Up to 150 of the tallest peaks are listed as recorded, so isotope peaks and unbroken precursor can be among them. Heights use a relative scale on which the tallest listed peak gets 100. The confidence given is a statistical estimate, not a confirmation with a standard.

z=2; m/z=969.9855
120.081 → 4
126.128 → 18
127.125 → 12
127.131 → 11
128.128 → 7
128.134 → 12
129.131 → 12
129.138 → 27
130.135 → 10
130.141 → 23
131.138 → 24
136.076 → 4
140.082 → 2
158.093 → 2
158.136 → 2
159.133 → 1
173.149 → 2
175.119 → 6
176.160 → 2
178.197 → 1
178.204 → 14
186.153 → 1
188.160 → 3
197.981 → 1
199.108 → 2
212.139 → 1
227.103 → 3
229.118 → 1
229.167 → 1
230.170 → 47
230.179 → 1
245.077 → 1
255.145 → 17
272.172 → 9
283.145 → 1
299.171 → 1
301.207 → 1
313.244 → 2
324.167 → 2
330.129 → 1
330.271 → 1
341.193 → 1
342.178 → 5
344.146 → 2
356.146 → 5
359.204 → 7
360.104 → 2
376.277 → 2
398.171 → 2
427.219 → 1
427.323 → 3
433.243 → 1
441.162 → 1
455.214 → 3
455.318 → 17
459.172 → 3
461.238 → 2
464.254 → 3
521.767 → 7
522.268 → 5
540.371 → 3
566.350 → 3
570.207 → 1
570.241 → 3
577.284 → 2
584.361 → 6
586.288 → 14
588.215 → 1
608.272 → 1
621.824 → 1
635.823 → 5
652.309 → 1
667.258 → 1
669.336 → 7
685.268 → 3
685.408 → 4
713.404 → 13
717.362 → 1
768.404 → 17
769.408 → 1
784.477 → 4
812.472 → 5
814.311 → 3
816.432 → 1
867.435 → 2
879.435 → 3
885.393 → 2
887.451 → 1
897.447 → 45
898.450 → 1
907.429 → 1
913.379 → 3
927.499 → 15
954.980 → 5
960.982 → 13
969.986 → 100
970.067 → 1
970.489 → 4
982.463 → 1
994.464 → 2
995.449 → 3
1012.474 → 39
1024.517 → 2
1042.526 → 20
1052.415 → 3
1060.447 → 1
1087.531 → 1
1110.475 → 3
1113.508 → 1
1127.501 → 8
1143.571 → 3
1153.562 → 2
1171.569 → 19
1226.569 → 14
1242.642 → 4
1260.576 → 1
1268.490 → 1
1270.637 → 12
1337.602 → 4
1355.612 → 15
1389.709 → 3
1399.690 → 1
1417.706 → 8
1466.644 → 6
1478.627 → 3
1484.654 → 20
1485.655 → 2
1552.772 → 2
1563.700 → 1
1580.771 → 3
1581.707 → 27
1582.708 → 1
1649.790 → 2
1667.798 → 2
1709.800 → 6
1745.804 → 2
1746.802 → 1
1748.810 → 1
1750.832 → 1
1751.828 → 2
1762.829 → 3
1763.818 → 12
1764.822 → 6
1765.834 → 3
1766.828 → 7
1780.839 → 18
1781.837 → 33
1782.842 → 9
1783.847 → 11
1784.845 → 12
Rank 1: K(tmt)PEEVDDEVFYSPR - 98%
Modifications: a TMT 6/10/11-plex tag on K1
Precursor mass error: -0.5 ppm
Share of listed intensity explained: 79%
Backbone bonds with an ion: 13 of 13
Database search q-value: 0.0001
Species: Mus musculus
Fragment annotation:
m/z 175.119: y1
m/z 272.172: y2
m/z 359.204: y3
m/z 669.336: y5
m/z 768.404: y6
m/z 897.447: y7
m/z 1012.474: y8
m/z 1127.501: y9
m/z 1226.569: y10
m/z 1355.612: y11
m/z 1484.654: y12
m/z 1581.707: y13
m/z 455.318: b2
m/z 584.361: b3
m/z 713.404: b4
m/z 812.472: b5
m/z 927.499: b6
m/z 1042.526: b7
m/z 521.767: b7^2+
m/z 1171.569: b8
m/z 586.288: b8^2+
m/z 1270.637: b9
m/z 635.823: b9^2+
m/z 1417.706: b10
m/z 1580.771: b11
m/z 1667.798: b12
m/z 158.093: y1-NH3
m/z 255.145: y2-NH3
m/z 341.193: y3-H2O
m/z 342.178: y3-NH3
m/z 652.309: y5-NH3
m/z 879.435: y7-H2O
m/z 994.464: y8-H2O
m/z 995.449: y8-NH3
m/z 1110.475: y9-NH3
m/z 1337.602: y11-H2O
m/z 1466.644: y12-H2O
m/z 1563.700: y13-H2O
m/z 566.350: b3-H2O
m/z 1024.517: b7-H2O
m/z 1153.562: b8-H2O
m/z 577.284: b8-H2O^2+
m/z 1399.690: b10-H2O
m/z 1649.790: b12-H2O
m/z 330.271: a1
m/z 427.323: a2
m/z 685.408: a4
m/z 784.477: a5
m/z 1143.571: a8
m/z 1242.642: a9
m/z 1389.709: a10
m/z 1552.772: a11
m/z 960.982: parent-H2O^2+
m/z 969.986: parent^2+
m/z 199.108: PE-CO internal
m/z 227.103: PE internal
m/z 229.118: EV internal
m/z 245.077: DE internal
m/z 330.129: VDD internal
m/z 344.146: EVD internal
m/z 356.146: PEE internal
m/z 360.104: DDE internal
m/z 398.171: FYS internal
m/z 455.214: PEEV internal
m/z 459.172: EVDD internal
m/z 570.241: PEEVD internal
m/z 685.268: PEEVDD internal
m/z 120.081: imm. F
m/z 136.076: imm. Y
m/z 230.170: whole tag
m/z 126.128: reporter
m/z 127.125: reporter
m/z 127.131: reporter
m/z 128.128: reporter
m/z 128.134: reporter
m/z 129.131: reporter
m/z 129.138: reporter
m/z 130.135: reporter
m/z 130.141: reporter
m/z 131.138: reporter
m/z 522.268: b7^2+ isotope
m/z 769.408: y6 isotope
m/z 898.450: y7 isotope
m/z 970.489: parent^2+ isotope
m/z 1485.655: y12 isotope
m/z 1582.708: y13 isotope

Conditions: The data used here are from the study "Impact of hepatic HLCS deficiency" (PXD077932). Organism of origin: Mus musculus. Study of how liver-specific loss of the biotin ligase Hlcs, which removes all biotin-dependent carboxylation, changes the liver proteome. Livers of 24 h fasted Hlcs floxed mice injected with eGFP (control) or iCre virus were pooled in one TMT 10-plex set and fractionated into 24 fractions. Conditions of this sample: run type: fraction series; material: liver; genotype: Hlcs floxed; time: 24 h fasted; tmt mix: eGFP-injected control and iCre-injected Hlcs liver knockout; fraction: 5. Protease for the digest: trypsin. The instrument was Orbitrap Fusion Lumos, and the fragmentation method was HCD.